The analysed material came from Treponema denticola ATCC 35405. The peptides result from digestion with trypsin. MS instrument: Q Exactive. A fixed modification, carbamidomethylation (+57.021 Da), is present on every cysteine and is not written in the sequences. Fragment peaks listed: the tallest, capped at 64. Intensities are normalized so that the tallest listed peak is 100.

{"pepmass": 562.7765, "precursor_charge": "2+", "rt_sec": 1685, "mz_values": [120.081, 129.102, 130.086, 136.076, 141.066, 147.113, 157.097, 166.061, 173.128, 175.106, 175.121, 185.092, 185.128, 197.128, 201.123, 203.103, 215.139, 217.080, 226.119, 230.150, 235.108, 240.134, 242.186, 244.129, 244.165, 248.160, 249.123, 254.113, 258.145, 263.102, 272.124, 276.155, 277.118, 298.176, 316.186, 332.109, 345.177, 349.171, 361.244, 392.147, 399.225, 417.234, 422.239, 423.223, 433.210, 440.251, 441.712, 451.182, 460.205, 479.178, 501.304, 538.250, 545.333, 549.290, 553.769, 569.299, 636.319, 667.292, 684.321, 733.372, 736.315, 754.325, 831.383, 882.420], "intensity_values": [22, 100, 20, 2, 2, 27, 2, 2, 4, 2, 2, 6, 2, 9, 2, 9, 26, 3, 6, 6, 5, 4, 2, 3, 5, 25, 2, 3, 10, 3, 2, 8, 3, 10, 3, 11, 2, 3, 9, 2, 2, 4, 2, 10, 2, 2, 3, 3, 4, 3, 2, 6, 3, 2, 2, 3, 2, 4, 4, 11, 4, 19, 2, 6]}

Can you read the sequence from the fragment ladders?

Taking the precursor at m/z 562.7765 with its charge of 2+, we get a neutral mass of 1123.538 Da.

y ions read from the C-terminal end; the starting point is water plus a proton (19.018):
y1 147.113: +128.095 = K
y2 276.155: +129.042 = E
y3 423.223: +147.068 = F
y4 538.250: +115.027 = D
y5 667.292: +129.042 = E
y6 754.325: +87.033 = S
y7 882.420: +128.095 = K
What remains between the final y ion and the whole peptide (MH+)? 242.13 = a gap that may be E + L/I, or K + N (this step gives no order)

Combined: {242.13}KSEDFEK. These steps give only the mass of each gap.

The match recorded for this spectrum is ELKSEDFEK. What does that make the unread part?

242.13 = EL (calculated 242.127)
Total: 1123.540 Da calculated, 1123.538 Da from the precursor.

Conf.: 99%
Peak labels: 120.08 -> immonium F, 129.10 -> y1-18, 130.09 -> y1-17, 147.11 -> y1, 215.14 -> a2, 258.15 -> y2-18, 276.16 -> y2, 332.11 -> int SED, 345.18 -> int KSE, 392.15 -> int EDF, 423.22 -> y3, 440.25 -> b4-18, 441.71 -> y7^2+, 460.21 -> int KSED, 479.18 -> int SEDF, 538.25 -> y4, 553.77 -> precursor-18^2+, 569.30 -> b5-18, 667.29 -> y5, 684.32 -> b6-18, 736.32 -> y6-18, 754.33 -> y6, 831.38 -> b7-18, 882.42 -> y7